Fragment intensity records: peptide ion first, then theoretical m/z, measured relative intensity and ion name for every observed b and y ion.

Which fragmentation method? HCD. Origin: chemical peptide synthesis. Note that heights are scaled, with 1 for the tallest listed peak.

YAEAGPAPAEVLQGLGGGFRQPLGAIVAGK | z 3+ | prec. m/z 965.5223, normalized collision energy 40
147.1128(0.163) y1
204.1343(0.499) y2
235.1077(1.000) b2
275.1714(0.615) y3
364.1503(0.368) b3
374.2398(0.333) y4
435.1874(0.041) b4
487.3239(0.071) y5
492.2089(0.014) b5
558.3610(0.030) y6
589.2617(0.011) b6
615.3824(0.067) y7
660.2988(0.012) b7
714.4095(0.011) y15++
799.4623(0.032) y17++
825.5193(0.062) y9
863.4916(0.034) y18++
920.0336(0.029) y19++
953.5778(0.011) y10
969.5678(0.027) y20++
1069.6077(0.014) y22++
1109.6790(0.019) y11
1118.1340(0.036) y23++
1153.6526(0.019) y24++
1313.7688(0.023) y13
1370.7903(0.027) y14
1427.8118(0.109) y15
1540.8959(0.030) y16
1597.9172(0.130) y17
1725.9758(0.063) y18
1839.0599(0.033) y19

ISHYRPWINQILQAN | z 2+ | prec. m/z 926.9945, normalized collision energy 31
133.0608(0.125) y1
201.1234(0.010) b2
204.0979(0.054) y2
332.1565(0.071) y3
338.1823(0.084) b3
445.2405(0.038) y4
470.7430(0.025) b7++
501.2456(0.029) b4
527.2851(0.038) b8++
558.3246(0.007) y5
584.3065(0.165) b9++
648.3358(1.000) b10++
657.3467(0.143) b5
704.8779(0.306) b11++
754.3995(0.009) b6
761.4199(0.103) b12++
825.4492(0.059) b13++
860.9677(0.038) b14++
940.4788(0.057) b7
1053.5629(0.113) b8
1167.6058(0.120) b9
1196.6422(0.006) y10
1295.6643(0.148) b10
1352.7433(0.015) y11
1408.7484(0.109) b11
1515.8066(0.016) y12
1521.8325(0.119) b12
1649.8911(0.007) b13

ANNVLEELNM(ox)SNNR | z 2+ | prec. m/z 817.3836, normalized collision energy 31
175.1190(0.075) y1
186.0873(0.604) b2
289.1619(0.079) y2
300.1302(0.910) b3
399.1987(0.523) b4
403.2048(0.103) y3
490.2368(0.291) y4
512.2827(0.124) b5
618.2879(0.008) y10++
637.2722(0.161) y5
641.3253(0.060) b6
751.3152(0.520) y6
770.3679(0.042) b7
864.3992(0.415) y7
883.4520(0.029) b8
993.4418(0.544) y8
1122.4844(0.808) y9
1144.5303(0.017) b10
1235.5685(1.000) y10
1334.6368(0.099) y11
1448.6798(0.021) y12

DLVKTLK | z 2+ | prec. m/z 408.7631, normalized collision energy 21
147.1128(0.230) y1
229.1183(0.527) b2
260.1969(0.027) y2
294.7076(0.088) y5++
328.1867(0.095) b3
351.2496(0.355) y6++
361.2445(0.112) y3
456.2816(0.018) b4
489.3395(0.382) y4
557.3293(0.047) b5
588.4079(1.000) y5
670.4134(0.112) b6
701.4920(0.011) y6

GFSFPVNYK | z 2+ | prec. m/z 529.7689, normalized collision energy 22
147.1128(0.015) y1
205.0972(0.421) b2
292.1292(0.248) b3
310.1761(0.025) y2
310.6738(0.134) y5++
384.2080(0.052) y6++
424.2191(0.033) y3
427.7240(0.073) y7++
439.1976(0.040) b4
501.2582(0.020) y8++
523.2875(0.025) y4
536.2504(0.005) b5
620.3402(1.000) y5
635.3188(0.003) b6
749.3617(0.006) b7
767.4086(0.218) y6
854.4407(0.658) y7
912.4250(0.003) b8

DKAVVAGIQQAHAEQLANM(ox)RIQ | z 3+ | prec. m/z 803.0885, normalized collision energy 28
147.0764(0.107) y1
244.1292(0.497) b2
260.1605(0.023) y2
315.1663(0.536) b3
374.6922(0.010) y6++
414.2347(0.617) b4
416.2616(0.044) y3
513.3031(0.289) b5
541.3036(0.013) b11++
563.2970(0.038) y4
584.3402(0.196) b6
609.8331(0.073) b12++
641.3617(0.045) b7
645.3517(0.058) b13++
663.8328(0.105) y11++
677.3399(0.119) y5
699.3513(0.042) y12++
709.8730(0.063) b14++
748.3770(0.196) y6
754.4457(0.062) b8
763.3806(0.064) y13++
773.9023(0.051) b15++
827.4099(0.138) y14++
830.4443(0.055) b16++
861.4611(0.112) y7
865.9628(0.029) b17++
882.5043(0.024) b9
883.9520(0.097) y15++
912.4627(0.655) y16++
947.9813(1.000) y17++
989.5197(0.160) y8
997.5154(0.986) y18++
1047.0497(0.466) y19++
1074.5526(0.055) b20++
1081.6000(0.035) b11
1082.5682(0.459) y20++
1118.5623(0.114) y9
1189.5994(0.135) y10
1326.6583(0.070) y11
1397.6954(0.033) y12